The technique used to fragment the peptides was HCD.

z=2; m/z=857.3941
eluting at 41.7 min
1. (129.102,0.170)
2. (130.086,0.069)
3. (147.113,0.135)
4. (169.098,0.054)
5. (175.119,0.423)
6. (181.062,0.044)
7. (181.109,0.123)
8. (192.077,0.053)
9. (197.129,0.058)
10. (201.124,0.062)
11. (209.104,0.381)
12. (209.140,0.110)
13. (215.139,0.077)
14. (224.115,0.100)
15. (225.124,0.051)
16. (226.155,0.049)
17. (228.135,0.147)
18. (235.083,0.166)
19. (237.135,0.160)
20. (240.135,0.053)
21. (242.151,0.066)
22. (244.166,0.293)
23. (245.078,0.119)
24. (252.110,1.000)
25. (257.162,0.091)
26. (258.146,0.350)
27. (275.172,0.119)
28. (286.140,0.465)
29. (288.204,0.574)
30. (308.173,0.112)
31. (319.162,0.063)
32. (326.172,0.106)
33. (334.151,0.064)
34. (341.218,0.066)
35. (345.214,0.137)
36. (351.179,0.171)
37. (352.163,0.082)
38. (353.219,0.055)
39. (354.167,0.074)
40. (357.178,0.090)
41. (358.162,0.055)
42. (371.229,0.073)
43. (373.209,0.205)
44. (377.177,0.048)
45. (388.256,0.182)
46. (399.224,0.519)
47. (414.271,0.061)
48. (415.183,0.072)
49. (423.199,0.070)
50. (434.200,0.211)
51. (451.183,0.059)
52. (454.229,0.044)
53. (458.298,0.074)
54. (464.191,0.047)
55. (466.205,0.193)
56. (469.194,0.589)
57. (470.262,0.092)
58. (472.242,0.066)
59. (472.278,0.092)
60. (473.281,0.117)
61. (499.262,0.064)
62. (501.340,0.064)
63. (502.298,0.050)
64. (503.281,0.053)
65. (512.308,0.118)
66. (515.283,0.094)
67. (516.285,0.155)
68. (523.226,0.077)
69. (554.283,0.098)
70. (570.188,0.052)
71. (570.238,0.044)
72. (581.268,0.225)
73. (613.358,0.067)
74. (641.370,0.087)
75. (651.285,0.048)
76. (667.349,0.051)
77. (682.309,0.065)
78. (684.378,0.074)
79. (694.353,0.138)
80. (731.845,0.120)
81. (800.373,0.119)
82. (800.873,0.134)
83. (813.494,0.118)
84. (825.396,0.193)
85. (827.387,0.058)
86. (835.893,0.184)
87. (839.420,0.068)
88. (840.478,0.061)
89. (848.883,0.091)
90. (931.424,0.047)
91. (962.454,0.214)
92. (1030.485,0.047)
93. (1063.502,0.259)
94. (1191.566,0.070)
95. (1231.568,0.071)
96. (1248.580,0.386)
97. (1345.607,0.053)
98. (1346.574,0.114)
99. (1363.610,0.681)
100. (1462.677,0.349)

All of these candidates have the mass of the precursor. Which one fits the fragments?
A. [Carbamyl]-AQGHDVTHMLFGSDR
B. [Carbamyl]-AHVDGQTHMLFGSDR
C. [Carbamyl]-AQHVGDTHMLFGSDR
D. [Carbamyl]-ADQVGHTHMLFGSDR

[Carbamyl]-AHVDGQTHMLFGSDR, candidate B. Matched b and y ions per candidate: 10 for A, 20 for B, 10 for C and 10 for D.

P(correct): 99%
Fragment ions: 175.119 (y(1)+) | 377.177 (y(3)+) | 434.200 (y(4)+) | 581.268 (y(5)+) | 694.353 (y(6)+) | 825.396 (y(7)+) | 962.454 (y(8)+) | 1063.502 (y(9)+) | 1191.566 (y(10)+) | 1248.580 (y(11)+) | 1363.610 (y(12)+) | 682.309 (y(12)++) | 1462.677 (y(13)+) | 731.845 (y(13)++) | 800.373 (y(14)++) | 252.110 (b(2)+) | 351.179 (b(3)+) | 466.205 (b(4)+) | 523.226 (b(5)+) | 651.285 (b(6)+) | 1345.607 (y(12)-H2O+) | 1346.574 (y(12)-NH3+) | 224.115 (a(2)+) | 848.883 (precursor-NH3++) | 352.163 (internal HVD) | 800.873 (y(14)++ iso1)